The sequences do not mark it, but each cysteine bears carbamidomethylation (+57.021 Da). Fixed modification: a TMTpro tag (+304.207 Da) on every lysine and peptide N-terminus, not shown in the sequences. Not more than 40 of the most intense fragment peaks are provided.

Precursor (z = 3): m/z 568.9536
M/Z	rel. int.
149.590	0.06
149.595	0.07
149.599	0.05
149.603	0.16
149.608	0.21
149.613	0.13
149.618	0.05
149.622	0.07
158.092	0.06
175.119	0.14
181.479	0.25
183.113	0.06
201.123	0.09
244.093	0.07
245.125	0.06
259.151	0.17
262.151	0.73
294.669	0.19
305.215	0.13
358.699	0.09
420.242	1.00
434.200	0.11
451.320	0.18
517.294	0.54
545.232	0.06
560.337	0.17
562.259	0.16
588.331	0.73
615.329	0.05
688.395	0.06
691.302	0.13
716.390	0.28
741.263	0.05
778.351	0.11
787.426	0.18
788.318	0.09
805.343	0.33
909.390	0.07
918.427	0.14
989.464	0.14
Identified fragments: 175.12: y1 +R | 262.15: y2 +S | 434.20: y4 +GD | 562.26: y5 +Q | 691.30: y6 +E | 805.34: y7 +N | 918.43: y8 +L | 989.46: y9 +A | 420.24: b1 +D | 517.29: b2 +P | 588.33: b3 +A | 716.39: b4 +Q | 787.43: b5 +A | 158.09: y1-NH3 | 245.13: y2-NH3 | 545.23: y5-NH3 | 788.32: y7-NH3 | 560.34: a3 | 688.40: a4 | 244.09: internal NE | 305.22: intact tag
Assignment: DPAQALNEQGDSR (very high)
Mods: only the fixed ones
Elemental formula: C63[13C]7H114N20[15N]2O27
Calculated mass: 1703.8399 Da
Precursor error: -0.6 ppm
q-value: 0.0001
Protein: WD repeat and FYVE domain-containing protein 3 (Wdfy3, Q6VNB8)
Neutral mass: 1703.839 Da

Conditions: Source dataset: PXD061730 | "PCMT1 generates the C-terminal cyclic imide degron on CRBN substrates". Species listed for the study: Homo sapiens and Mus musculus. The peptides result from digestion with trypsin. The measurements used Orbitrap Eclipse as the mass spectrometer and HCD for fragmentation.